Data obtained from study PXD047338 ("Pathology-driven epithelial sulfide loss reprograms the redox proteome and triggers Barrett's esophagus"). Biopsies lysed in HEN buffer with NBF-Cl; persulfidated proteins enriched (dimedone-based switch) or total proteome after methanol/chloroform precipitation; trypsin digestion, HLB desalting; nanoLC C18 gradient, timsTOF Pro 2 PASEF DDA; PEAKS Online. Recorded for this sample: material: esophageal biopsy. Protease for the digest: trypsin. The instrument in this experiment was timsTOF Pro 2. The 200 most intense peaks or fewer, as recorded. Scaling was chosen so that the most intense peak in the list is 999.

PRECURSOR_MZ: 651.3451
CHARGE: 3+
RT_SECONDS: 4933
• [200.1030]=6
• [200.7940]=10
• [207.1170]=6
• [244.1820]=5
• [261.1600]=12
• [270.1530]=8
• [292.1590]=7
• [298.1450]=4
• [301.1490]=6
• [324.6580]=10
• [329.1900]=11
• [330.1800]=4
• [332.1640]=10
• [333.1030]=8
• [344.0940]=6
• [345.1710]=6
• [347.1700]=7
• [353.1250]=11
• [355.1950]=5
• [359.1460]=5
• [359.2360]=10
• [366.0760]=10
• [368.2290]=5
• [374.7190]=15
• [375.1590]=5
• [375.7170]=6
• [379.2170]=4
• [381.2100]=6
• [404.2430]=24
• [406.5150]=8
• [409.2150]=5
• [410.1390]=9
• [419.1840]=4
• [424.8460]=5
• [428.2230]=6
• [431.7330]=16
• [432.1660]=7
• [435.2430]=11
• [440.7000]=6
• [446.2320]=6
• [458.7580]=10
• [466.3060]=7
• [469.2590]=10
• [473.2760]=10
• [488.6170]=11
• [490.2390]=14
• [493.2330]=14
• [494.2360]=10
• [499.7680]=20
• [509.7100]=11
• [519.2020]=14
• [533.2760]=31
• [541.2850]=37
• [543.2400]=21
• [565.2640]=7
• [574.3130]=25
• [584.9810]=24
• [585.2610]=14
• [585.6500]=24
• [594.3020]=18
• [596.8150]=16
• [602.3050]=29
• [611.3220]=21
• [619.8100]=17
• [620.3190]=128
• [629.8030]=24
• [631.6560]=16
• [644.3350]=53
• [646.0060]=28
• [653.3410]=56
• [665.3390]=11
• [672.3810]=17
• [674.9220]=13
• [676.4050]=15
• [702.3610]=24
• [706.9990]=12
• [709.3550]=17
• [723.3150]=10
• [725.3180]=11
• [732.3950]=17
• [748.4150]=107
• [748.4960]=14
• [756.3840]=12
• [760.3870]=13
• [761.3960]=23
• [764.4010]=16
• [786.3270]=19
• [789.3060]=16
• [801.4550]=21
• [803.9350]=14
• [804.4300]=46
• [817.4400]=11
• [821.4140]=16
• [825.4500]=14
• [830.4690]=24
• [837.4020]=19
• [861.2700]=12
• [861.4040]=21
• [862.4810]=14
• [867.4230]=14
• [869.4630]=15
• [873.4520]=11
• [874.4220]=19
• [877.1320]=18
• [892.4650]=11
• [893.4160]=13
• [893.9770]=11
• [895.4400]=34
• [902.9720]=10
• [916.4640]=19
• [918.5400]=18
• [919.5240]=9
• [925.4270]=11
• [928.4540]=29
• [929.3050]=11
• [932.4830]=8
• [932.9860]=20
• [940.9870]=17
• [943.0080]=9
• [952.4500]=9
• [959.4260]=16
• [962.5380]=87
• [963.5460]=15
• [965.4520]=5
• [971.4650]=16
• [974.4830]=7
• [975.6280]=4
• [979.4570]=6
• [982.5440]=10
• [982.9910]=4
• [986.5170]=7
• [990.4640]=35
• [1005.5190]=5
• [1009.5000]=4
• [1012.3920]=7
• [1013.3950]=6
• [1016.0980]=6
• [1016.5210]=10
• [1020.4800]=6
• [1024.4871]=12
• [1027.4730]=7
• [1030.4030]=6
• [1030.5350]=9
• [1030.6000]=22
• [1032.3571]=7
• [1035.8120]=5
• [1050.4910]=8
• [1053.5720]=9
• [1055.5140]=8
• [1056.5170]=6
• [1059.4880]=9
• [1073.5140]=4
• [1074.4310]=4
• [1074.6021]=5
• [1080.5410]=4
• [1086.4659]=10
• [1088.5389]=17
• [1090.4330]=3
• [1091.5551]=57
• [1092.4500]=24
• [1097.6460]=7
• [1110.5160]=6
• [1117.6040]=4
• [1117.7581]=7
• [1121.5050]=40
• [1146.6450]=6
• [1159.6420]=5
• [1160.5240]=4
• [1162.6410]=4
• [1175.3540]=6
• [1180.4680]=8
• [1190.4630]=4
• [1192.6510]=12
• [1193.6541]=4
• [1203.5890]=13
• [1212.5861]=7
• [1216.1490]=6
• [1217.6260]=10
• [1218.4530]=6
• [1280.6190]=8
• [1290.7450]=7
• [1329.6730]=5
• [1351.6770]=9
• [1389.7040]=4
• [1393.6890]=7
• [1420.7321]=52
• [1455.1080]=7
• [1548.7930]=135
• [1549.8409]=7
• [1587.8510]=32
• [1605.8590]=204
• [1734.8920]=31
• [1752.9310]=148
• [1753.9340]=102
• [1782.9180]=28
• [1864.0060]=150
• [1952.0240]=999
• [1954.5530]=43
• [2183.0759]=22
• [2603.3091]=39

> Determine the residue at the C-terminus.
K = lysine.

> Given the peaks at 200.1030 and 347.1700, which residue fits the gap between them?
Subtraction gives 147.0670, which matches the residue mass of phenylalanine (F) (147.0684).

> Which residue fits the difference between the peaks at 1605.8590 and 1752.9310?
The step is 147.0720; phenylalanine (F) has residue mass 147.0684 and matches it.

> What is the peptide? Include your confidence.
* AQFGKDLTETLKSELSGK: firm

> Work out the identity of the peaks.
b2 200.1030; internal GKD 301.1490; internal KSE 345.1710; b3 347.1700; y7++ 374.7190; y4 404.2430; y16+++ 584.9810; b11-NH3++ 594.3020; y11++ 596.8150; y6-H2O 602.3050; y6 620.3190; y13-NH3++ 702.3610; a7 732.3950; y7 748.4150; b7 760.3870; y17-NH3++ 932.4830; y17++ 940.9870; y9 962.5380; y9 isotope 963.5460; b9 990.4640; b10-H2O 1073.5140; b10 1091.5551; y11 1192.6510; y11 isotope 1193.6541; y13 1420.7321; b14 1548.7930; y15-H2O 1587.8510; y15 1605.8590; y16-H2O 1734.8920; y16 1752.9310; y16 isotope 1753.9340; y17-NH3 1864.0060; prec 1952.0240